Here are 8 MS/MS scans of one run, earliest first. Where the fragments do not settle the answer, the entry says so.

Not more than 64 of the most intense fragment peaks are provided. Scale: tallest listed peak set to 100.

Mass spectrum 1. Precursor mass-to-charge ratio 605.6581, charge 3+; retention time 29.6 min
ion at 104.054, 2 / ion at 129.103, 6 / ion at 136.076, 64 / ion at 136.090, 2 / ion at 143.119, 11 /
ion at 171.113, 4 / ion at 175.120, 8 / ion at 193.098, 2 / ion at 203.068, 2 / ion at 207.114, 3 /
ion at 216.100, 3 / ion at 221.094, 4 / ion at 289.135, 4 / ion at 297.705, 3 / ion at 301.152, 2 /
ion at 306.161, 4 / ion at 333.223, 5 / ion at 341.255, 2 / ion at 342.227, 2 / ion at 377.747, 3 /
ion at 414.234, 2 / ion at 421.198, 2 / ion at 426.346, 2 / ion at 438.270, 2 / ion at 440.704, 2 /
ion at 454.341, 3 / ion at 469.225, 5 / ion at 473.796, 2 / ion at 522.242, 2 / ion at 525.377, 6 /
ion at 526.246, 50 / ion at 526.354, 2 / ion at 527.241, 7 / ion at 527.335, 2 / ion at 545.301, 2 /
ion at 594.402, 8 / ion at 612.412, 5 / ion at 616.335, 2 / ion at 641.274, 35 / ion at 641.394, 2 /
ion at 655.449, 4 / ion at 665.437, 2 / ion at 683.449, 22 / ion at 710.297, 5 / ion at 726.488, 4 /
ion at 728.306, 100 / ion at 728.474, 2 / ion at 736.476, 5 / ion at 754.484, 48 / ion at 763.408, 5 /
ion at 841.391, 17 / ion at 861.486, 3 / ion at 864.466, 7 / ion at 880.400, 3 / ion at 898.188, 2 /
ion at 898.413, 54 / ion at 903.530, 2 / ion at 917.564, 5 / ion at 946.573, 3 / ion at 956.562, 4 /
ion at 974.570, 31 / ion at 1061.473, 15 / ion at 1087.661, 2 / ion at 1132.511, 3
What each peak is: [(175.12, "y1"), (306.16, "y2"), (469.23, "y3"), (526.25, "y4"), (641.27, "y5"), (728.31, "y6"), (841.39, "y7"), (421.20, "y7(2+)"), (898.41, "y8"), (1061.47, "y9"), (1132.51, "y10"), (341.26, "b3"), (454.34, "b4"), (525.38, "b5"), (612.41, "b6"), (683.45, "b7"), (342.23, "b7(2+)"), (754.48, "b8"), (377.75, "b8(2+)"), (974.57, "b10"), (1087.66, "b11"), (289.14, "y2-17"), (710.30, "y6-18"), (880.40, "y8-18"), (440.70, "y8-18(2+)"), (522.24, "y9-18(2+)"), (594.40, "b6-18"), (297.71, "b6-18(2+)"), (665.44, "b7-18"), (333.22, "b7-18(2+)"), (736.48, "b8-18"), (956.56, "b10-18"), (426.35, "a4"), (655.45, "a7"), (726.49, "a8"), (946.57, "a10"), (143.12, "int GL-28"), (171.11, "int GL"), (193.10, "int YG-28"), (203.07, "int SD"), (221.09, "int YG"), (301.15, "int ASAA"), (104.05, "immonium M"), (136.08, "immonium Y")]
Best candidate: KVLLASAAYGLSDGYMR (near certain)
PTMs: none | Monoisotopic mass: 1813.9397 Da | Precursor mass error: +7.1 ppm

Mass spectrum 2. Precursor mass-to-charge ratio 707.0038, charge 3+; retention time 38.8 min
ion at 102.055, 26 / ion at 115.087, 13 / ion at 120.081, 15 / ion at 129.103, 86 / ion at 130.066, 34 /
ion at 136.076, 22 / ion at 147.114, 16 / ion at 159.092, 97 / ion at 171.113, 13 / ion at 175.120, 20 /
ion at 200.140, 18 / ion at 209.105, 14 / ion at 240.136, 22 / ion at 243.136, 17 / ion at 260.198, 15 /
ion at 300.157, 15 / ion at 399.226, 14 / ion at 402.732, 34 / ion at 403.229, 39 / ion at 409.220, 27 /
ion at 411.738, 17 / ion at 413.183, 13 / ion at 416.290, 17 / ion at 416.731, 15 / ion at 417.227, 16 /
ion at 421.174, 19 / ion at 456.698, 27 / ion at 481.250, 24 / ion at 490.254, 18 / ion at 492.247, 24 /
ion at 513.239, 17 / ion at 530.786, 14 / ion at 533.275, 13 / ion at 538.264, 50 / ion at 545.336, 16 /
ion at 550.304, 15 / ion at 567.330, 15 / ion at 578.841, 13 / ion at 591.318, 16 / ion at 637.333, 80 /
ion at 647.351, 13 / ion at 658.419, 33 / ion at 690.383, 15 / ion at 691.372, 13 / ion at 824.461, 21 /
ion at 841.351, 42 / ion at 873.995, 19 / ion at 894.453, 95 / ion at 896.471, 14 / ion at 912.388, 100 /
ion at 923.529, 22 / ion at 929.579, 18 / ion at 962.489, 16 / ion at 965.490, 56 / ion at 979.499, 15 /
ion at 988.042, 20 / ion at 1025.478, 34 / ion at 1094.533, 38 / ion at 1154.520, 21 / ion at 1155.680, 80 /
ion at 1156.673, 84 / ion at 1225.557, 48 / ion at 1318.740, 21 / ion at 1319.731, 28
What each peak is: [(175.12, "y1"), (409.22, "y3"), (538.26, "y4"), (637.33, "y5"), (894.45, "y7"), (965.49, "y8"), (1094.53, "y9"), (209.11, "b2"), (841.35, "b8"), (912.39, "b9"), (456.70, "b9(2+)"), (1025.48, "b10"), (513.24, "b10(2+)"), (1154.52, "b11"), (1225.56, "b12"), (171.11, "int AV"), (243.14, "int LE"), (300.16, "int DAL"), (421.17, "int FGSE"), (102.06, "immonium E"), (120.08, "immonium F"), (136.08, "immonium Y"), (159.09, "immonium W")]
Best candidate: HAPFGSEDALEAWAVEYAR (near certain)
PTMs: none | Monoisotopic mass: 2117.9807 Da | Precursor mass error: +4.2 ppm
Probably co-isolated: QVKPNPWEVVAEKYPEGTILEGVIK, 4+, precursor 706.64. Ions: y1 147.11, y2 260.20, y4 416.29, y5 545.34, b5 567.33, y6 658.42, b8 979.50, y12 1318.74

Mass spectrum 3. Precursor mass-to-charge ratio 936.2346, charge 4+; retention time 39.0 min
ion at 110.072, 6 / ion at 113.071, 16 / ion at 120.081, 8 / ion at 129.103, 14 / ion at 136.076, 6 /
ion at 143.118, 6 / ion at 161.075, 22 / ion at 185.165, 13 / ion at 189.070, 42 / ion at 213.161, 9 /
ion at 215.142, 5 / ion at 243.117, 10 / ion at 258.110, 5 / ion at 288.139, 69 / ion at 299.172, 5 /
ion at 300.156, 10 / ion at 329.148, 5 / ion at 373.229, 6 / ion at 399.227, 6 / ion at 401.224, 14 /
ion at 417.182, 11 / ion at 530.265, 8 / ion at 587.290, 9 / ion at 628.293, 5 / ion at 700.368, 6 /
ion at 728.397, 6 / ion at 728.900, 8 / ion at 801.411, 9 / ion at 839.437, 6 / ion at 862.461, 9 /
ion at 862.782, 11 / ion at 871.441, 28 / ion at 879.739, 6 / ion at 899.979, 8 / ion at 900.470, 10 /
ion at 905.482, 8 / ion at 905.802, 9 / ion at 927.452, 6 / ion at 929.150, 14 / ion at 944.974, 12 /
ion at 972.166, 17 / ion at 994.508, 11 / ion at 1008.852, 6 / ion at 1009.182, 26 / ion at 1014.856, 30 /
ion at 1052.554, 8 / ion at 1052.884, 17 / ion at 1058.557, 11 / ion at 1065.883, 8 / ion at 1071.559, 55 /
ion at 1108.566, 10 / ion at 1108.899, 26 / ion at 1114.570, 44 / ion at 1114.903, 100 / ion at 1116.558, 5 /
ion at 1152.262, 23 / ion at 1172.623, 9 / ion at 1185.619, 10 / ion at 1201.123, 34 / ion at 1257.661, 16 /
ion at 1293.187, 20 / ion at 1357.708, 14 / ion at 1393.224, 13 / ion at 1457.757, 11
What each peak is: [(871.44, "y9"), (944.97, "y18(2+)"), (994.51, "y19(2+)"), (1058.56, "y20(2+)"), (1172.62, "y22(2+)"), (1201.12, "y23(2+)"), (1293.19, "y25(2+)"), (862.46, "y25(3+)"), (1357.71, "y26(2+)"), (905.48, "y26(3+)"), (1393.22, "y27(2+)"), (929.15, "y27(3+)"), (1457.76, "y28(2+)"), (972.17, "y28(3+)"), (1014.86, "y29(3+)"), (1052.55, "y30(3+)"), (1071.56, "y31(3+)"), (1114.57, "y32(3+)"), (1152.26, "y33(3+)"), (189.07, "b2"), (288.14, "b3"), (401.22, "b4"), (530.27, "b5"), (587.29, "b6"), (700.37, "b7"), (1257.66, "b24(2+)"), (161.08, "a2"), (373.23, "a4"), (185.17, "int VI-28"), (213.16, "int VI"), (258.11, "int QE"), (299.17, "int GIQ"), (300.16, "int IEG"), (329.15, "int QEA"), (399.23, "int VIEG"), (110.07, "immonium H"), (120.08, "immonium F"), (1052.88, "y30(3+) 13C"), (1114.90, "y32(3+) 13C")]
Best candidate: GMVIEGIQEAEALGDIKVFQAGTRLEDGHTVSTGGR (very likely)
PTMs: none | Monoisotopic mass: 3740.8792 Da | Precursor mass error: +8.0 ppm

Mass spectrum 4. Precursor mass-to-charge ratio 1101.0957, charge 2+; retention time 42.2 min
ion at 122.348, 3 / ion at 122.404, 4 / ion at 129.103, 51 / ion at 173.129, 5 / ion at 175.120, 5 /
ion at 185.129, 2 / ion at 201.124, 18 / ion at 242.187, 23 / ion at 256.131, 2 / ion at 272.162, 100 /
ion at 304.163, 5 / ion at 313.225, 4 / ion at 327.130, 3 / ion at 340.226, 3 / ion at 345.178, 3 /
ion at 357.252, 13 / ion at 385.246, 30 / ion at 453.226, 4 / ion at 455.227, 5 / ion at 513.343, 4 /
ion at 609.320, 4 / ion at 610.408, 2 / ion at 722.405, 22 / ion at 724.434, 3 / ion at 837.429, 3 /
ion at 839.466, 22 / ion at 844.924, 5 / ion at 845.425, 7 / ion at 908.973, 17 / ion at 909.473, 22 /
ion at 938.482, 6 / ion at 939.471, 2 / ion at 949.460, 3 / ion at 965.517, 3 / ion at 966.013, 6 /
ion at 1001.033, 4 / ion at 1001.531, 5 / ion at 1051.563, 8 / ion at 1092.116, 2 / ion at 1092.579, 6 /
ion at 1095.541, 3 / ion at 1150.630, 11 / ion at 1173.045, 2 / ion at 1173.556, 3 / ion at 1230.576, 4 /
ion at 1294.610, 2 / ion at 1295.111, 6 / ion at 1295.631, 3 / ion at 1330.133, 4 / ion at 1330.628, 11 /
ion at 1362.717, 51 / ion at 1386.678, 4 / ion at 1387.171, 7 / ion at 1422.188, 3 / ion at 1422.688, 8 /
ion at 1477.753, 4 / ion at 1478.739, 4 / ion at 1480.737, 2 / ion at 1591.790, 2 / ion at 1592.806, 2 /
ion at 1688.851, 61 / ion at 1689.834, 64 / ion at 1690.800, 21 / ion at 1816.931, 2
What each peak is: [(175.12, "y1"), (453.23, "y3"), (609.32, "y5"), (722.41, "y6"), (837.43, "y7"), (938.48, "y8"), (1362.72, "y12"), (1477.75, "y13"), (1591.79, "y14"), (1688.85, "y15"), (844.92, "y15(2+)"), (1816.93, "y16"), (908.97, "y16(2+)"), (965.52, "y17(2+)"), (1001.03, "y18(2+)"), (201.12, "b2"), (272.16, "b3"), (385.25, "b4"), (513.34, "b5"), (724.43, "b7"), (839.47, "b8"), (173.13, "a2"), (357.25, "a4"), (1092.58, "prec-17(2+)"), (185.13, "int LA"), (242.19, "int LK"), (313.23, "int ALK"), (327.13, "int PND"), (455.23, "int KPND"), (845.43, "y15(2+) 13C"), (909.47, "y16(2+) 13C"), (966.01, "y17(2+) 13C"), (1001.53, "y18(2+) 13C"), (1592.81, "y14 13C")]
Best candidate: SLALKPNDPDVITDLGVMFR (near certain)
PTMs: none | Monoisotopic mass: 2200.1562 Da | Precursor mass error: +9.4 ppm

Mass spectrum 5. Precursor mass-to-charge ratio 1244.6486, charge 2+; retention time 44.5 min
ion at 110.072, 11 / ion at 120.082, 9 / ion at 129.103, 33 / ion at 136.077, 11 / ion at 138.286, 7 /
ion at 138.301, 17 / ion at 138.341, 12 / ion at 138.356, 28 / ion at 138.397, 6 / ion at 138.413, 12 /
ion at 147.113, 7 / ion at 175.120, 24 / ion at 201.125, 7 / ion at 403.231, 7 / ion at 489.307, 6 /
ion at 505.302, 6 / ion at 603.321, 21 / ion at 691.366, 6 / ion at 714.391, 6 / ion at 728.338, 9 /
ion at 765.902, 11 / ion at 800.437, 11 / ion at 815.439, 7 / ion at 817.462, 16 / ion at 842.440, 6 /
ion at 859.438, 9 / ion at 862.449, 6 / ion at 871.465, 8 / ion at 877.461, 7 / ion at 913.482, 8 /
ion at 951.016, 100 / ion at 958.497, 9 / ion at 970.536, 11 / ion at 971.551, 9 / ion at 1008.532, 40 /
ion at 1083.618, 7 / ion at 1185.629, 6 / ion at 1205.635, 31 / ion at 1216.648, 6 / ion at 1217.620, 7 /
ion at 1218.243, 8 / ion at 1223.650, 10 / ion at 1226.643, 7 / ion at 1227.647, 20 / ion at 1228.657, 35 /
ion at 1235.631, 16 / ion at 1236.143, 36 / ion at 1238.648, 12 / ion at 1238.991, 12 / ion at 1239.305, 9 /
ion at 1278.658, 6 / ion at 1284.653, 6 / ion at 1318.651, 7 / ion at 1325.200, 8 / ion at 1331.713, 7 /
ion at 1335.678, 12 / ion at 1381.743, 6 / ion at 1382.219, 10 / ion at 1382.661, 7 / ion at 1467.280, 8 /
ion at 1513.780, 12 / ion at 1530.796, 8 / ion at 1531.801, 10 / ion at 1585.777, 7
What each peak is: [(175.12, "y1"), (403.23, "y3"), (1205.64, "y10"), (1530.80, "y13"), (765.90, "y13(2+)"), (815.44, "y14(2+)"), (951.02, "y17(2+)"), (1008.53, "y18(2+)"), (859.44, "b8"), (958.50, "b9"), (1513.78, "y13-17"), (728.34, "b7-18"), (1235.63, "prec-18(2+)"), (1236.14, "prec-17(2+)"), (120.08, "immonium F"), (1531.80, "y13 13C")]
Best candidate: MLLDDGTLVPLDVAAFREEVER (very likely)
PTMs: none | Monoisotopic mass: 2487.2679 Da | Precursor mass error: +5.9 ppm

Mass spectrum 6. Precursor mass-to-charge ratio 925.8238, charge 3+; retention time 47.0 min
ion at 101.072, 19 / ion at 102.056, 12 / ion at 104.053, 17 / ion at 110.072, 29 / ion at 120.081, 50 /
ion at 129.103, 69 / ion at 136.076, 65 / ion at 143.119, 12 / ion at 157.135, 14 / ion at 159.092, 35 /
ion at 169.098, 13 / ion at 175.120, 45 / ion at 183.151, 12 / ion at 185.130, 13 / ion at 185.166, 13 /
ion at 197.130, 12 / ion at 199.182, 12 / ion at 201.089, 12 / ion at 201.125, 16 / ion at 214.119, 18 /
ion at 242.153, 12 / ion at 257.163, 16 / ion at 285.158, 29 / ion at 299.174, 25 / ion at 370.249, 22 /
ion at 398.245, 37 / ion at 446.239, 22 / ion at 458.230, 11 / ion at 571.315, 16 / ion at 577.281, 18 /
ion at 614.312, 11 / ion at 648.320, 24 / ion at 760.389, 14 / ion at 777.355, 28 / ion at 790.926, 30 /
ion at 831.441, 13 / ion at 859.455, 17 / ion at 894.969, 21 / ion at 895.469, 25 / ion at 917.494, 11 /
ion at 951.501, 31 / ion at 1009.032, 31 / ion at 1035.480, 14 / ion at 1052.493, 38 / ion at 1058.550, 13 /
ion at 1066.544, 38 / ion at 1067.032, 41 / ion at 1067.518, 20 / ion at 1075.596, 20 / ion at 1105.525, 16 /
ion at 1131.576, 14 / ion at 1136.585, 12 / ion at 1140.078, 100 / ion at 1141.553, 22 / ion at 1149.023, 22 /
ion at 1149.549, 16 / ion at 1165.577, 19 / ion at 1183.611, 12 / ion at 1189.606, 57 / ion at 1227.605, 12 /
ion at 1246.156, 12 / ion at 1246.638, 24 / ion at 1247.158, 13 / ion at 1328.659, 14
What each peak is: [(175.12, "y1"), (790.93, "y12(2+)"), (859.46, "y13(2+)"), (894.97, "y14(2+)"), (951.50, "y15(2+)"), (1009.03, "y16(2+)"), (1066.54, "y17(2+)"), (1140.08, "y18(2+)"), (1189.61, "y19(2+)"), (1246.16, "y20(2+)"), (214.12, "b3"), (285.16, "b4"), (398.25, "b5"), (1058.55, "b11"), (446.24, "y6-17(2+)"), (1131.58, "y18-17(2+)"), (129.10, "a2"), (257.16, "a4"), (370.25, "a5"), (157.14, "int AL-28"), (185.13, "int AL"), (242.15, "int GAL"), (299.17, "int GGAL"), (102.06, "immonium E"), (110.07, "immonium H"), (120.08, "immonium F"), (136.08, "immonium Y"), (159.09, "immonium W"), (895.47, "y14(2+) 13C")]
Best candidate: VGGALVFDDIAHPELGYLYDIWRR (very likely)
PTMs: none | Monoisotopic mass: 2774.4180 Da | Precursor mass error: +11.4 ppm

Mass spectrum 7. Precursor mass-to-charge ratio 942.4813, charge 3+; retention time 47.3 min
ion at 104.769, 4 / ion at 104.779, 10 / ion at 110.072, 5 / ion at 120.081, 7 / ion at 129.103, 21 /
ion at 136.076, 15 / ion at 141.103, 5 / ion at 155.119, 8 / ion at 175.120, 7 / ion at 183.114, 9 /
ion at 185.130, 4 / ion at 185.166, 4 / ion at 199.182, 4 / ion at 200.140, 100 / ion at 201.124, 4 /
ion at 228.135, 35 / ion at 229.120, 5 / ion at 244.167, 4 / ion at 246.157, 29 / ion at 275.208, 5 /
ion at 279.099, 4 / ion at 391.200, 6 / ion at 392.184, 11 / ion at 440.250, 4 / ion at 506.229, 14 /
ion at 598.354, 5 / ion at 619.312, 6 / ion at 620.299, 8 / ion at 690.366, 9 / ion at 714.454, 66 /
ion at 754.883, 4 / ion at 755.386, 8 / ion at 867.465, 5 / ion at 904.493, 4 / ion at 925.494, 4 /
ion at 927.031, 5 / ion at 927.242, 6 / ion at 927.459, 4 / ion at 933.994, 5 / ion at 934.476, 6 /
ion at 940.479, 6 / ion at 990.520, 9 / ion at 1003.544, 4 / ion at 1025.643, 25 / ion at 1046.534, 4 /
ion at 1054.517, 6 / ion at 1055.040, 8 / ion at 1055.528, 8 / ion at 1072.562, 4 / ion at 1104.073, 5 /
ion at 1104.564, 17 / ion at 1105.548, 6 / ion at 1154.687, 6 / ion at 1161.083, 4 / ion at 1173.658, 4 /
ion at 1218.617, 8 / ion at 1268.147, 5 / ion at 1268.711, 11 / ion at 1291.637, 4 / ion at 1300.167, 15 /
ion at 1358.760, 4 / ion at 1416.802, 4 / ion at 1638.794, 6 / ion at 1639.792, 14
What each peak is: [(275.21, "y2"), (714.45, "y6"), (1025.64, "y9"), (1154.69, "y10"), (1268.71, "y11"), (940.48, "y16(2+)"), (1054.52, "y18(2+)"), (1104.07, "y19(2+)"), (228.14, "b2"), (391.20, "b3"), (506.23, "b4"), (619.31, "b5"), (129.10, "y1-18"), (200.14, "a2"), (201.12, "int DI-28"), (229.12, "int DI"), (279.10, "int YD"), (392.18, "int IYD"), (440.25, "int TIPQ"), (120.08, "immonium F"), (136.08, "immonium Y")]
Best candidate: NIYDIVEVGMM(+15.99)EFNEPTIPQTIKK (toss-up) or NIYDIVEVGM(+15.99)MEFNEPTIPQTIKK (toss-up)
The doubt is over which residue is modified.

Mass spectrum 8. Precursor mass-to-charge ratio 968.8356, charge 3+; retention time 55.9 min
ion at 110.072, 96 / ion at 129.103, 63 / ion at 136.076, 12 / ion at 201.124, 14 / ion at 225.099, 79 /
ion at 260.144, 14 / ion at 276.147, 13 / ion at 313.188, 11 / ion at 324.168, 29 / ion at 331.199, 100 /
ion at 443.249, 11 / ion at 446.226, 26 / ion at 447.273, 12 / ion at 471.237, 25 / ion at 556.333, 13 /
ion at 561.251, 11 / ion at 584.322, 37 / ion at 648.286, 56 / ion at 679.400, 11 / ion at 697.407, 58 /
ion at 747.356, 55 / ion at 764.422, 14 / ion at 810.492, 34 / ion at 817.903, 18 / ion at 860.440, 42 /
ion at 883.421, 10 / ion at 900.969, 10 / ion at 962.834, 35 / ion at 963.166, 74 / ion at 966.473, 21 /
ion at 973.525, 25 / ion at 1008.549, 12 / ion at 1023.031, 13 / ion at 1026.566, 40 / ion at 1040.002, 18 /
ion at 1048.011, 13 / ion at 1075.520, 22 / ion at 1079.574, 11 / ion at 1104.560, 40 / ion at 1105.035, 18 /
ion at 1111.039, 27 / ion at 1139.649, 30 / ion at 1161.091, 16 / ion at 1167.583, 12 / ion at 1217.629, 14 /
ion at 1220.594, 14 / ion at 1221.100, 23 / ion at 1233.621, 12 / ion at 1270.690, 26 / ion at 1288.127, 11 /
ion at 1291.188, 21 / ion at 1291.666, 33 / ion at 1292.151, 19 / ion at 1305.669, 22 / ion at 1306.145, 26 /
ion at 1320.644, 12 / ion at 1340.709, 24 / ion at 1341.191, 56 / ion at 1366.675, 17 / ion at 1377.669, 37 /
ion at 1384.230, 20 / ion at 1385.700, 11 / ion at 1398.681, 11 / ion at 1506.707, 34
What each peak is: [(331.20, "y3"), (446.23, "y4"), (561.25, "y5"), (648.29, "y6"), (747.36, "y7"), (860.44, "y8"), (973.53, "y9"), (1104.56, "y10"), (1233.62, "y11"), (1320.64, "y12"), (1377.67, "y13"), (1506.71, "y14"), (817.90, "y15(2+)"), (883.42, "y16(2+)"), (1048.01, "y19(2+)"), (1161.09, "y21(2+)"), (1217.63, "y22(2+)"), (1340.71, "y24(2+)"), (1384.23, "y25(2+)"), (225.10, "b2"), (324.17, "b3"), (471.24, "b4"), (584.32, "b5"), (697.41, "b6"), (810.49, "b7"), (1026.57, "b9"), (1139.65, "b10"), (1270.69, "b11"), (764.42, "b13(2+)"), (900.97, "b16(2+)"), (1023.03, "b18(2+)"), (1079.57, "b19(2+)"), (129.10, "y1-18"), (313.19, "y3-18"), (679.40, "b6-18"), (447.27, "b8-18(2+)"), (1008.55, "b9-18"), (962.83, "prec-18(3+)"), (963.17, "prec-17(3+)"), (260.14, "int MK"), (443.25, "int LLTD"), (110.07, "immonium H")]
Best candidate: HSVFLLLTDIMKEGSEMLIVSDDPSK (near certain)
PTMs: none | Monoisotopic mass: 2903.4660 Da | Precursor mass error: +6.5 ppm

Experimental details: Species listed for the study: Nitratidesulfovibrio vulgaris str. Hildenborough and Methanococcus maripaludis S2. Experimental condition: material: whole cells; medium: CCMA medium, anaerobic, 37 °C; time: stationary phase. Cleaved with trypsin. The peptide ions were fragmented by HCD; the mass spectrometer was Orbitrap Exploris 480.